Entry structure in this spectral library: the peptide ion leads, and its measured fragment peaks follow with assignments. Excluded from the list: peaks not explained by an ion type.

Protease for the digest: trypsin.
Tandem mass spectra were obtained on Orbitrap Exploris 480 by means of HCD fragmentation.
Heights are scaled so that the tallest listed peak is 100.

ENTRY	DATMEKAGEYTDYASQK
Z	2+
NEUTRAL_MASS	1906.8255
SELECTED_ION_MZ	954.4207
#1 101.071 [21] <imm. Q>
#2 102.055 [33] <imm. E>
#3 129.103 [73] <y(1)-H2O+>
#4 130.086 [9] <y(1)-NH3+>
#5 136.076 [31] <imm. Y>
#6 147.113 [25] <y(1)+>
#7 200.140 [11] <internal KA>
#8 217.082 [16] <internal TD>
#9 257.159 [9] <y(2)-H2O+>
#10 258.143 [16] <y(2)-NH3+>
#11 270.108 [19] <b(3)-H2O+>
#12 275.172 [12] <y(2)+>
#13 288.120 [44] <b(3)+>
#14 362.138 [9] <internal TME>
#15 362.201 [35] <y(3)+>
#16 401.151 [18] <b(4)-H2O+>
#17 419.159 [15] <b(4)+>
#18 433.241 [22] <y(4)+>
#19 530.189 [9] <b(5)-H2O+>
#20 548.203 [25] <b(5)+>
#21 596.306 [36] <y(5)+>
#22 658.288 [8] <b(6)-H2O+>
#23 680.823 [25] <y(12)++>
#24 711.330 [11] <y(6)+>
#25 729.324 [18] <b(7)-H2O+>
#26 745.351 [11] <y(13)++>
#27 747.333 [47] <b(7)+>
#28 804.358 [11] <b(8)+>
#29 810.870 [16] <y(14)++>
#30 812.386 [20] <y(7)+>
#31 861.393 [28] <y(15)++>
#32 896.911 [24] <y(16)++>
#33 933.393 [18] <b(9)+>
#34 945.433 [61] <prec-H2O++>
#35 945.916 [50] <prec-NH3++>
#36 975.453 [29] <y(8)+>
#37 1096.454 [11] <b(10)+>
#38 1104.485 [15] <y(9)+>
#39 1161.505 [80] <y(10)+>
#40 1197.526 [10] <b(11)+>
#41 1232.547 [100] <y(11)+>
#42 1312.536 [29] <b(12)+>
#43 1360.644 [35] <y(12)+>
#44 1475.595 [8] <b(13)+>
#45 1489.688 [17] <y(13)+>
#46 1546.629 [10] <b(14)+>
#47 1633.645 [8] <b(15)+>
$$$$
Confidence: 0.99

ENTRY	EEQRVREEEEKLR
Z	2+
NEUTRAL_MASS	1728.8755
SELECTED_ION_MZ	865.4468
#1 101.071 [3] <imm. Q>
#2 102.055 [8] <a(1)+>
#3 157.109 [2] <y(1)-H2O+>
#4 175.120 [7] <y(1)+>
#5 241.081 [2] <b(2)-H2O+>
#6 259.093 [2] <b(2)+>
#7 288.203 [1] <y(2)+>
#8 416.297 [4] <y(3)+>
#9 543.256 [1] <b(4)+>
#10 545.337 [3] <y(4)+>
#11 674.383 [2] <y(5)+>
#12 727.899 [2] <y(11)-NH3++>
#13 736.406 [13] <y(11)++>
#14 778.387 [1] <b(12)++>
#15 778.895 [2] <b(12)++ isotope>
#16 791.924 [1] <y(12)-H2O++>
#17 792.406 [1] <y(12)-NH3++>
#18 798.430 [2] <b(6)+>
#19 800.934 [7] <y(12)++>
#20 856.442 [74] <prec-H2O++>
#21 856.936 [100] <prec-NH3++>
#22 932.454 [2] <y(7)+>
#23 1056.508 [4] <b(8)+>
#24 1185.534 [2] <b(9)+>
#25 1314.608 [2] <b(10)+>
#26 1555.772 [3] <b(12)+>
$$$$
Confidence: 0.99